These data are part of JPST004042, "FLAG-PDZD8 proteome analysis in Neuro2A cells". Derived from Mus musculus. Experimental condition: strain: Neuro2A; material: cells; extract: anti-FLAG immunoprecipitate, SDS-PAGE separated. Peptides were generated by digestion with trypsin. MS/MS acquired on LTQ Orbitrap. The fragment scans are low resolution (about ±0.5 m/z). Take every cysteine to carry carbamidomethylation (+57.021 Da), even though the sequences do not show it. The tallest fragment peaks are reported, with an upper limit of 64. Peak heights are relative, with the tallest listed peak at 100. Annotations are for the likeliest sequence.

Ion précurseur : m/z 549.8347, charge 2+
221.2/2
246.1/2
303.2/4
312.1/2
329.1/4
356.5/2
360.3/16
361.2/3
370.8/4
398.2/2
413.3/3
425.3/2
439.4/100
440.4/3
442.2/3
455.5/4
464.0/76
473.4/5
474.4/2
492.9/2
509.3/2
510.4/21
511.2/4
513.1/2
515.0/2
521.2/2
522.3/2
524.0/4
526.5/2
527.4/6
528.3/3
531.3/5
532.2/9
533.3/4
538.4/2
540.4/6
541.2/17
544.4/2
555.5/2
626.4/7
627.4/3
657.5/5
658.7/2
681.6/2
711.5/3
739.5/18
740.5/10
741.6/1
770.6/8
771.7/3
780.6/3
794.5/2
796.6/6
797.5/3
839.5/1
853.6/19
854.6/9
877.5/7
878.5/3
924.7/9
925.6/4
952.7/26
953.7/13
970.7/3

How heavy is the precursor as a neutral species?
1097.655 Da, i.e. (m/z − 1.00728) × 2.

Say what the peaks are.
246.1 y2+ +VK
303.2 y3+ +G
360.3 y4+ +G
473.4 y5+ +I
544.4 y6+ +A
657.5 y7+ +I
770.6 y8+ +L
464.0 y9++ +R
329.1 b3+ +GDR
442.2 b4+ +L
555.5 b5+ +I
626.4 b6+ +A
739.5 b7+ +I
796.6 b8+ +G
853.6 b9+ +G
952.7 b10+ +V
312.1 b3-NH3+
425.3 b4-NH3+
538.4 b5-NH3+
711.5 a7+
924.7 a10+
541.2 prec-H2O++
361.2 y4+ 13C
474.4 y5+ 13C
627.4 b6+ 13C
658.7 y7+ 13C
740.5 b7+ 13C
771.7 y8+ 13C
797.5 b8+ 13C
854.6 b9+ 13C
953.7 b10+ 13C

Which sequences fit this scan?
GDRLIAIGGVK (confidence 0.99)